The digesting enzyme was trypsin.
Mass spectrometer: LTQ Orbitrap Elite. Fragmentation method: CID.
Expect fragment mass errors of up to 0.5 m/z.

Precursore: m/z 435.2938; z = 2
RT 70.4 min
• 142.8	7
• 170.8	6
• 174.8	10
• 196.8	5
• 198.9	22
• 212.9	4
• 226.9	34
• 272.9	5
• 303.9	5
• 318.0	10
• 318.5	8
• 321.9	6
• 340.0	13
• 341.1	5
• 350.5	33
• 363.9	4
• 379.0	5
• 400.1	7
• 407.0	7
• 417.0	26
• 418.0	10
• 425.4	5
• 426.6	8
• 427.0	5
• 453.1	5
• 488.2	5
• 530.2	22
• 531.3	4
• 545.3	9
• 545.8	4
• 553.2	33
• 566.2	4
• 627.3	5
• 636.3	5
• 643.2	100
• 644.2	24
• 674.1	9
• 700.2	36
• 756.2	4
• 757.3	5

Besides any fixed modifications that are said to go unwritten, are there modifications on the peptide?
None.

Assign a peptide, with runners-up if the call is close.
ILLLLER
Estimated confidence: 95%
Lower-ranked matches: IIILLER [5%]
Leucine and isoleucine cannot be told apart here.

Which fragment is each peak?
* 174.8 = y1
* 198.9 = a2
* 226.9 = b2
* 303.9 = y2
* 340.0 = b3
* 400.1 = y3-NH3
* 417.0 = y3
* 418.0 = y3 13C
* 453.1 = b4
* 530.2 = y4
* 531.3 = y4 13C
* 566.2 = b5
* 643.2 = y5
* 644.2 = y5 13C
* 756.2 = y6

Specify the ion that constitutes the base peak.
At m/z 643.2: y5, corresponding to the last 5 residues (LLLER), charge 1+.

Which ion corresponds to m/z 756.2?
m/z 756.2 is labelled y6, which refers to the last 6 residues (LLLLER), charge 1+.

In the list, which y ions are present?
y1, y2, y3, y4, y5 and y6.

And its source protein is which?
Beta-D-glucoside glucohydrolase (BA011_25470, A0A1B1CHA5, Rhizobium leguminosarum), residues 273 to 279; number of other genes with the same peptide: 17.